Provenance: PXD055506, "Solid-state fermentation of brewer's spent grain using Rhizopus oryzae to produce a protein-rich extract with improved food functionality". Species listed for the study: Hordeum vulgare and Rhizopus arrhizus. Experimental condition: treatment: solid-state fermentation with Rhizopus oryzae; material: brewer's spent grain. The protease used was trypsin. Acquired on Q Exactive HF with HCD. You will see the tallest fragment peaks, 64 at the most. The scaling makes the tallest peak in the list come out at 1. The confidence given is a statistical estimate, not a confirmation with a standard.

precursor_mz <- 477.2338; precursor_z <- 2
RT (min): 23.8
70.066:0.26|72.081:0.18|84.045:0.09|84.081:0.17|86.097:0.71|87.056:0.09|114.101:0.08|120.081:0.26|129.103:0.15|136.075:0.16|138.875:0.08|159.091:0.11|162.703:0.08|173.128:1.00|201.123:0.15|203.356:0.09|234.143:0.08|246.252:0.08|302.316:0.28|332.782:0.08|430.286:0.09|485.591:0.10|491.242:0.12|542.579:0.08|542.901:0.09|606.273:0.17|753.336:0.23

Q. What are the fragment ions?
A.
ion	m/z
y2+	234.143
y5+	491.242
y6+	606.273
y7+	753.336
b2+	201.123
y1-H2O+	129.103
a2+	173.128
imm E-H2O	84.045
imm K-NH3	84.081
imm L/I	86.097
imm F	120.081

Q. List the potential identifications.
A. SLFDEAGSK
Assignment confidence: high

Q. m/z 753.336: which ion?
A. m/z 753.336 is due to y7+, that is, the last 7 residues (FDEAGSK), charge 1+.

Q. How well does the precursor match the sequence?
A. The calculated m/z comes out at 477.2324, for an error of +3.0 ppm.

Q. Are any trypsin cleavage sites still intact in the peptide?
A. There are none.